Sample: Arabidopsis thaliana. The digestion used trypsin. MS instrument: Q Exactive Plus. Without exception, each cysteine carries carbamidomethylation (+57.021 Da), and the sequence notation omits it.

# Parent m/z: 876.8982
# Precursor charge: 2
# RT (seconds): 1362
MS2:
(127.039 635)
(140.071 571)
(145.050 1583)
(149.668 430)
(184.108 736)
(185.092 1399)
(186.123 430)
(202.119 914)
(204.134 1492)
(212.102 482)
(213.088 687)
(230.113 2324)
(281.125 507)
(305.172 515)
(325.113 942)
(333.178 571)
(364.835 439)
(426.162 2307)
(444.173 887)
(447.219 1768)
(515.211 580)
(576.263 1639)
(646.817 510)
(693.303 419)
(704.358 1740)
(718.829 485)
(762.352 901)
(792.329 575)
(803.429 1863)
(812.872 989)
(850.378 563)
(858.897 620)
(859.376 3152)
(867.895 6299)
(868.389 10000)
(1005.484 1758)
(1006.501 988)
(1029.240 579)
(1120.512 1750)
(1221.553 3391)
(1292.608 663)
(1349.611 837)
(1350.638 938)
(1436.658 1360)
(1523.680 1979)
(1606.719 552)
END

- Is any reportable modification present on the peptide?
  No, there is none to report.

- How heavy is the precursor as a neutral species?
  Using (m/z − 1.00728) × 2, the mass is 1751.782 Da.

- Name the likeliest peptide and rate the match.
  QTSSGATDSDVKENEGK (prob. 99%)

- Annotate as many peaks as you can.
  204.134 = y2 +GK, 333.178 = y3 +E, 447.219 = y4 +N, 576.263 = y5 +E, 704.358 = y6 +K, 803.429 = y7 +V, 1005.484 = y9 +SD, 1120.512 = y10 +D, 1221.553 = y11 +T, 1292.608 = y12 +A, 1349.611 = y13 +G, 1436.658 = y14 +S, 718.829 = y14++, 1523.680 = y15 +S, 762.352 = y15++, 812.872 = y16++ +T, 230.113 = b2 +QT, 186.123 = y2-H2O, 1606.719 = y16-H2O, 212.102 = b2-H2O, 213.088 = b2-NH3, 444.173 = b5-NH3, 515.211 = b6-NH3, 202.119 = a2, 867.895 = prec-H2O++, 868.389 = prec-NH3++

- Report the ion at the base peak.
  m/z 868.389, ion prec-NH3++, the whole peptide after loss of ammonia.